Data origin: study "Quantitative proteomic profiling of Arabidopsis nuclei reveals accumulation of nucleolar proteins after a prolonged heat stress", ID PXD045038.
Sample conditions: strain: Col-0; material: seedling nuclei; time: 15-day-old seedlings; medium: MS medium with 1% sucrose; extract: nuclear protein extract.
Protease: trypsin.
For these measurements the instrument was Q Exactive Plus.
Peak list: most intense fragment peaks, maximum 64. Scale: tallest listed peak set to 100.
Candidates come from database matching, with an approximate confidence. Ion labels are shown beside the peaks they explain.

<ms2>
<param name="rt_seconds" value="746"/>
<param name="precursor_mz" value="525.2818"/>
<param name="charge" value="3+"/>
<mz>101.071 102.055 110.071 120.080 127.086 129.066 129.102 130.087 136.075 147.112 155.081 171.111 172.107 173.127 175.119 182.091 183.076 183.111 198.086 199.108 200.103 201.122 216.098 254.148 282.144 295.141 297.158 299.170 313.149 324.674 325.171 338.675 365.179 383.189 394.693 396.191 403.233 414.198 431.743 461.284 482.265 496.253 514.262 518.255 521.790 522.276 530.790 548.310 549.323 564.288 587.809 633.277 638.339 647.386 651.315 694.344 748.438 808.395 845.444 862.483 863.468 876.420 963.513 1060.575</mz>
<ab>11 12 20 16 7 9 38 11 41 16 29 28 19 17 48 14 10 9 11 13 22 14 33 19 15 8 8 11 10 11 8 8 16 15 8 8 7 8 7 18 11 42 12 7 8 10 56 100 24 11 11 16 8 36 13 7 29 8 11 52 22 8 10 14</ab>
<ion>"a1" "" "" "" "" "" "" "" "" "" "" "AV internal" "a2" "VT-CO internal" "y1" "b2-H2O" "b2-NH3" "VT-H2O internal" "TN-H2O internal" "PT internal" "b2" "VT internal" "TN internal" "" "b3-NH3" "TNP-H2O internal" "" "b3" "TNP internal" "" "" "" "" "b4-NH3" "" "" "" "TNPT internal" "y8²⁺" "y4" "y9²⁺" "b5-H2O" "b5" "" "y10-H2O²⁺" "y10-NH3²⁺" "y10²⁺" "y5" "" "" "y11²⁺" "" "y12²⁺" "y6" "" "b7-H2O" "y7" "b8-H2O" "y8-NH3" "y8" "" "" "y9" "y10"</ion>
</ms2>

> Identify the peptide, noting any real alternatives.
* QAVTNPTNTVSGTKR 99%

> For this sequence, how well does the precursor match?
We calculate m/z 525.2813, so the error is +1.0 ppm.

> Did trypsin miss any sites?
Yes, 1; the enzyme did not cut after K14.

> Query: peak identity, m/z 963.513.
The peak at m/z 963.513 is assigned to y9, which represents the last 9 residues (TNTVSGTKR), charge 1+.